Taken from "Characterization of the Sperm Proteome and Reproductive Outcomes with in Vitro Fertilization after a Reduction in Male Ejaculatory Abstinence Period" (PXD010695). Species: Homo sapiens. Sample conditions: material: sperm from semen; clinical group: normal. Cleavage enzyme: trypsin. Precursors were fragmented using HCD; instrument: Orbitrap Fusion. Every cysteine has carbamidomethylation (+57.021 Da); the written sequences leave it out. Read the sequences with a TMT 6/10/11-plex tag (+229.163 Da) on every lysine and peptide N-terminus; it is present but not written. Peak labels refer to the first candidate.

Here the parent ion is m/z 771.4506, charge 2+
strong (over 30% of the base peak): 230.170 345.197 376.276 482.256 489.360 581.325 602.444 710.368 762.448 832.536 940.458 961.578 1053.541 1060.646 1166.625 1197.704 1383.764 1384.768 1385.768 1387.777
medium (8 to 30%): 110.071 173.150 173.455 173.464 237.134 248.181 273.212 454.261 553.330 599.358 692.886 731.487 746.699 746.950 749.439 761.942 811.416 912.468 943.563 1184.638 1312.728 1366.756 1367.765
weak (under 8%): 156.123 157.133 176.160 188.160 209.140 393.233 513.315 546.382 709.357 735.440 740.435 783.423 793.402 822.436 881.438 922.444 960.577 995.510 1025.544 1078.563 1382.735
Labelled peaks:
  110.071 immonium H
  209.140 int. HV-CO
  230.170 whole tag
  237.134 int. HV
  345.197 b1
  376.276 y1
  454.261 a2
  482.256 b2
  489.360 y2
  553.330 a3
  581.325 b3
  599.358 y8++
  602.444 y3
  710.368 b4
  731.487 y4
  762.448 parent-H2O++
  783.423 a5
  793.402 b5-H2O
  811.416 b5
  832.536 y5
  912.468 a6
  922.444 b6-H2O
  940.458 b6
  943.563 y6-H2O
  961.578 y6
  1025.544 a7
  1053.541 b7
  1060.646 y7
  1166.625 b8
  1197.704 y8
Best candidate: DHVETELLK
Reliability: secure
Not ruled out: none close
Mods: only the fixed ones | Calculated monoisotopic mass: 1540.8867 Da | Bond coverage: 8 of 8 | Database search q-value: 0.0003 | Taxon: Homo sapiens | Stretches of unproven order: none